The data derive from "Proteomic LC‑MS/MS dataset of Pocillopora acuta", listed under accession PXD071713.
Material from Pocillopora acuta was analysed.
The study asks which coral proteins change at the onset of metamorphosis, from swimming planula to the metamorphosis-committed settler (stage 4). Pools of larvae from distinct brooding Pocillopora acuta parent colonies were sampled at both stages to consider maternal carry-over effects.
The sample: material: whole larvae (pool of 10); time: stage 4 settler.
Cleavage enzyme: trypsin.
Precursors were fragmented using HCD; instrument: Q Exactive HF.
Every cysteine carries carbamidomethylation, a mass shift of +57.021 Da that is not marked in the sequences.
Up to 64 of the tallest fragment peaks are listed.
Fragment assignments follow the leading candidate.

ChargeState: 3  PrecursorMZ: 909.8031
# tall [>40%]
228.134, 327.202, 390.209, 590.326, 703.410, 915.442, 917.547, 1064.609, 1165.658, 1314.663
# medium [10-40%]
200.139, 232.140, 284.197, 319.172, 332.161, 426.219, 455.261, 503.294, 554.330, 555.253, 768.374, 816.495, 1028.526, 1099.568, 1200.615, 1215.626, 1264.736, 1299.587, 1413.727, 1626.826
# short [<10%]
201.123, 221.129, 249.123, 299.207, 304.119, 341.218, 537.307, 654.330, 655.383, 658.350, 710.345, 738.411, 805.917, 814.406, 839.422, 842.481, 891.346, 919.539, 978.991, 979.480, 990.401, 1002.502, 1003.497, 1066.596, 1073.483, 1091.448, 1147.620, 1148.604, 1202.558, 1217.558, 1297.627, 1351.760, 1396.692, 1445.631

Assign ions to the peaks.
ion	m/z
y8	915.442
y12	1314.663
y9	1028.526
y7	768.374
y10	1099.568
y13	1413.727
y11	1200.615
y5	555.253
b3	284.197
b13	1215.626
y4	426.219
y16	1626.826
y6	654.330
y12-17	1297.627
b9	842.481
b7	658.350
b10 M+1	1003.497
b10	1002.502
internal GILG	341.218
y19^2	978.991
y13-17	1396.692

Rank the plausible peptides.
LGILGM[+15.9949]GIACVGGVVNTALFNVEGGHR
Confidence in the match: very high
Apparently also in the isolation window: NLVQVTTTDSSDNSVTFTILSLASGR, charge 3, m/z 909.46; its peaks: b2 228.134, y2 232.140, y3 319.172, b3 327.202, y4 390.209, b4 455.261, y5 503.294, b5 554.330, y6 590.326, y7 703.410, y8 816.495, y9 917.547, y10 1064.609, y11 1165.658, y13 1351.760